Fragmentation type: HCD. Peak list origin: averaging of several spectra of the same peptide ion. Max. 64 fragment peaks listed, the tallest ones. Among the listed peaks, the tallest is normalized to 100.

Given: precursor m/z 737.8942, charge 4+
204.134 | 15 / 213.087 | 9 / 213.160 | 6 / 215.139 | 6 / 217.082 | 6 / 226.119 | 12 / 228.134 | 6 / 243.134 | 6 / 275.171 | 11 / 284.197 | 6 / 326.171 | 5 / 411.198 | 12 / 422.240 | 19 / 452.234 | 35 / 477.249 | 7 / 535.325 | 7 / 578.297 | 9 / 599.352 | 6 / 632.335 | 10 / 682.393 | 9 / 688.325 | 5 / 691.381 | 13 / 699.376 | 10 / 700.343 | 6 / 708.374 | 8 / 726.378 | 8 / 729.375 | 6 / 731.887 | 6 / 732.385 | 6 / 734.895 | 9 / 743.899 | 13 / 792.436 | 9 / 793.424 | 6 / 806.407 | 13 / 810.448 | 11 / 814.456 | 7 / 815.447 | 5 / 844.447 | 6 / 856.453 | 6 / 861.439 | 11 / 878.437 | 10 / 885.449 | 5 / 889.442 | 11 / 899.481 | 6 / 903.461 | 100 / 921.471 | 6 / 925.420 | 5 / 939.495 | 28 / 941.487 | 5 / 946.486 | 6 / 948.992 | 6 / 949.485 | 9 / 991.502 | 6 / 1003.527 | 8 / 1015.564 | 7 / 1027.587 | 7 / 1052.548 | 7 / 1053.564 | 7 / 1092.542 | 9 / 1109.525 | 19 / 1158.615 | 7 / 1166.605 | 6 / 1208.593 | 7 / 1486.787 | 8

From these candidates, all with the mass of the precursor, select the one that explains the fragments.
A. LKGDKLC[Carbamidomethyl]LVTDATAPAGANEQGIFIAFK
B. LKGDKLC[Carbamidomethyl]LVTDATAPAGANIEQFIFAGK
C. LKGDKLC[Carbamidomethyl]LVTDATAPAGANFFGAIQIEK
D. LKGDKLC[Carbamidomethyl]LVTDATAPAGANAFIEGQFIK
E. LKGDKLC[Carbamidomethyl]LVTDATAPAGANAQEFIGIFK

LKGDKLC[Carbamidomethyl]LVTDATAPAGANIEQFIFAGK, option B. Matched b and y ions per candidate: 11 for A, 17 for B, 11 for C, 13 for D and 13 for E.

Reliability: secure
Ions assigned: 204.134: y2+, 226.119: int PAG, 275.171: y3+, 411.198: int PAGAN, 422.240: y4+, 535.325: y5+, 682.393: y6+, 699.376: b13-H2O++, 708.374: b13++, 731.887: y14++, 732.385: y14++ isotope, 734.895: b14-H2O++, 743.899: b14++, 792.436: b15++, 793.424: y7-NH3+, 810.448: y7+, 815.447: b7+, 844.447: y17-H2O++, 856.453: b17++, 921.471: y8-H2O+, 939.495: y8+, 948.992: b19++, 949.485: b19++ isotope, 1027.587: b9+, 1166.605: y10+, 1486.787: b14+